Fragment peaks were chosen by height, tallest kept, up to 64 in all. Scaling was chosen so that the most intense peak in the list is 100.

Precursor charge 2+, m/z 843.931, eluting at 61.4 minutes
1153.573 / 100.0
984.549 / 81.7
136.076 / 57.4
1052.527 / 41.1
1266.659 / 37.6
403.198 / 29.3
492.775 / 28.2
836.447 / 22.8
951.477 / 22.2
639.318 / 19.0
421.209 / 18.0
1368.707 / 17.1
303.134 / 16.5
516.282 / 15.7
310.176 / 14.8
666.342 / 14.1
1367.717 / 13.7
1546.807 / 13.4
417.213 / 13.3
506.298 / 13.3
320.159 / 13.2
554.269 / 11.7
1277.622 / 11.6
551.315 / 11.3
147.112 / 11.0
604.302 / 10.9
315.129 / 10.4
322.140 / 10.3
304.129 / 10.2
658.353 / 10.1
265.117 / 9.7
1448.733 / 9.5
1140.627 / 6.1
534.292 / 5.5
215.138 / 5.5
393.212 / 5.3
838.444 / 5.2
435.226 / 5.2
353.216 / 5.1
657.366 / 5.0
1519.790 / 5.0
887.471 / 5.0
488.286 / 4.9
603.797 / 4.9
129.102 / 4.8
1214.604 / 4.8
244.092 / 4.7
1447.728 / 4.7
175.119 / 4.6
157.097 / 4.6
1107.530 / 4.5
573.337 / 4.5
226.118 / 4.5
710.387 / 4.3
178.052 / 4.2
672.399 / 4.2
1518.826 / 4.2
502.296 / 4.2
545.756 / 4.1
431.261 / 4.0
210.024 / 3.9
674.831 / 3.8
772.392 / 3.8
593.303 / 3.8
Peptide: VGYTITTDGLDQLYK
Assignment confidence: very high, 99%
Molecular formula: C76H119N17O26
Calculated monoisotopic mass: 1685.8512 Da
Share of listed intensity explained: 58%
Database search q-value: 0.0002
Taxon: Synechocystis sp.
Neutral mass: 1685.847 Da
What each peak is:
* 147.112 = y1
* 310.176 = y2
* 551.315 = y4
* 666.342 = y5
* 836.447 = y7
* 951.477 = y8
* 1052.527 = y9
* 1153.573 = y10
* 1266.659 = y11
* 1367.717 = y12
* 157.097 = b2
* 320.159 = b3
* 421.209 = b4
* 534.292 = b5
* 403.198 = b4-H2O
* 516.282 = b5-H2O
* 129.102 = a2
* 393.212 = a4
* 506.298 = a5
* 215.138 = int(TI)
* 244.092 = int(DQ)
* 265.117 = int(YT)
* 304.129 = int(GYT-H2O)
* 322.140 = int(GYT)
* 435.226 = int(GYTI)
* 136.076 = Y immonium
Probably co-isolated: C(cam)LNGLRETYVALGVPGASVAAGVQK [z=3] - y4 431.261, y5 502.296, y6 573.337, y7 672.399, y11 984.549, b9 1107.530, b11 1277.622, b13 1447.728, b14 1546.807

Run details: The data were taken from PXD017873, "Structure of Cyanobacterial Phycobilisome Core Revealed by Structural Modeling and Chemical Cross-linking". Sample origin: Synechocystis sp. PCC 6803 substr. GT-S. The study aims to model the structure of the cyanobacterial phycobilisome core and its coupling to the photosystems. Isolated phycobilisome core preparations were cross-linked with an isotope-coded cross-linker, and the cross-links were identified by mass spectrometry. The cross-link restraints were combined with homology modeling. Sample details: treatment: BS3 chemical cross-linking. Digest: trypsin. Run on Q Exactive HF.